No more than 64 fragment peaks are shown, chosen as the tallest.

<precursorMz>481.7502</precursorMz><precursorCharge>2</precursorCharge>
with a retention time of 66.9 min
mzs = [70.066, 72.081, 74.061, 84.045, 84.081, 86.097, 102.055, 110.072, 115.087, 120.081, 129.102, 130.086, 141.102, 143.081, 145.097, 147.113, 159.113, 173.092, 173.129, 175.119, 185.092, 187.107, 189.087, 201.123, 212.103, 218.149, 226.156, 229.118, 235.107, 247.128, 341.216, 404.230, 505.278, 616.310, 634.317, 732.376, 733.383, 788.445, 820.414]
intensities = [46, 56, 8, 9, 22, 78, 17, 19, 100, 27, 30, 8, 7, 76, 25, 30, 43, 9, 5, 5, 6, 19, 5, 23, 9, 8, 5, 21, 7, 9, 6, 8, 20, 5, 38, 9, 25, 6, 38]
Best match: AASVETWAK
Match probability: 0.99
Modifications: none | Cleavages seen: 7 of 8 | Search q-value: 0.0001 | Protein match: assimilatory sulfite reductase (ferredoxin) (THAPSDRAFT_270365, B8BZI8) | Protein positions: 276-284 | Residues the ladder does not order: none
Matched peaks: 72.081 (imm V), 74.061 (imm T), 84.045 (imm E-H2O), 84.081 (imm K-NH3), 102.055 (imm E), 115.087 (a2), 129.102 (y1-H2O), 130.086 (y1-NH3), 143.081 (b2), 147.113 (y1), 159.113 (int(SV-CO)), 187.107 (int(SV)), 201.123 (y2-NH3), 212.103 (b3-H2O), 218.149 (y2), 229.118 (int(VE)), 404.230 (y3), 505.278 (y4), 616.310 (y5-H2O), 634.317 (y5), 733.383 (y6), 820.414 (y7)

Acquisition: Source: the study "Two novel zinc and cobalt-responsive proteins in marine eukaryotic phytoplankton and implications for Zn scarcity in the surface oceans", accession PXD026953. Log-phase biomass pooled from duplicate cultures; SDS/HEPES lysis, DTT/iodoacetamide, magnetic bead (SP3-like) cleanup, overnight trypsin digestion; reverse-phase LC-MS/MS on a Q Exactive, technical triplicate injections, spectral counting. Experimental condition: organism: Thalassiosira pseudonana; strain: CCMP1335; material: whole cells; treatment: zinc added (no cobalt); time: log phase; medium: EDTA-buffered trace metal seawater medium. Proteolysis: trypsin. Instrument for these spectra: Q Exactive.